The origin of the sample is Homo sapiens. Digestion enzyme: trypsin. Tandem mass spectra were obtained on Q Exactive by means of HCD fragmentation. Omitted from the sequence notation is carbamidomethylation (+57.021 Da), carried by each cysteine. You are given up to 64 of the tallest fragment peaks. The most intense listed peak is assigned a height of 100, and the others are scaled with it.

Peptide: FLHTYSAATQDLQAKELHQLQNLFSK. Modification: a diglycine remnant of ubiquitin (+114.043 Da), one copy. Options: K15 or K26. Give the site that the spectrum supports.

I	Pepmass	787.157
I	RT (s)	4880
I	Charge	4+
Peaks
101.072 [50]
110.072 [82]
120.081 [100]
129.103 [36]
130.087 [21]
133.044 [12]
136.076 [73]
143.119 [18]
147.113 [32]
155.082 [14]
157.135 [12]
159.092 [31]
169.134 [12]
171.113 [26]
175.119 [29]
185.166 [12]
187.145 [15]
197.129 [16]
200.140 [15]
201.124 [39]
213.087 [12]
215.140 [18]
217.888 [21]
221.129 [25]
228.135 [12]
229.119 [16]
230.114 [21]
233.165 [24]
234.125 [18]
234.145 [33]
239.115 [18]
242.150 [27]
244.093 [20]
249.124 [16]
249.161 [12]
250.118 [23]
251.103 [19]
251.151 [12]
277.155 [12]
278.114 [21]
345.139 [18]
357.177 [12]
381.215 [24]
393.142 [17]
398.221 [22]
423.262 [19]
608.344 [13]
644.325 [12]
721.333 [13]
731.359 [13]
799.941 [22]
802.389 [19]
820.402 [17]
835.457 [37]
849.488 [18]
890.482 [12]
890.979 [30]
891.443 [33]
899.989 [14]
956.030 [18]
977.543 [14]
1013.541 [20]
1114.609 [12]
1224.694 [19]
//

It is on K15, making the peptide FLHTYSAATQDLQAK(gg)ELHQLQNLFSK. The ions y(1) at 147.113, y(2) at 234.145 and y(3) at 381.215 fit K15 and not K26.

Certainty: almost certain, 99%
Fragment annotation:
y(1) +K	147.113
y(2) +S	234.145
y(3) +F	381.215
y(5) +NL	608.344
y(7) +LQ	849.488
y(8) +Q	977.543
y(9) +H	1114.609
y(12)++ +K(gg)EL	799.941
y(13)++ +A	835.457
y(15)++ +LQ	956.030
y(16)++ +D	1013.541
b(3) +FLH	398.221
b(7)	820.402
b(8) +A	891.443
y(1)-H2O	129.103
y(1)-NH3	130.087
y(14)-H2O++	890.482
y(14)-NH3++	890.979
b(5)-H2O	644.325
b(6)-H2O	731.359
b(7)-H2O	802.389
a(2)	233.165
NL-CO internal	200.140
DL-CO internal	201.124
NL internal	228.135
DL internal	229.119
TQ internal	230.114
HT internal	239.115
LQ internal	242.150
QD internal	244.093
YS internal	251.103
LH internal	251.151
TQD internal	345.139
QDL internal	357.177
immonium Q	101.072
immonium H	110.072
immonium F	120.081
immonium Y	136.076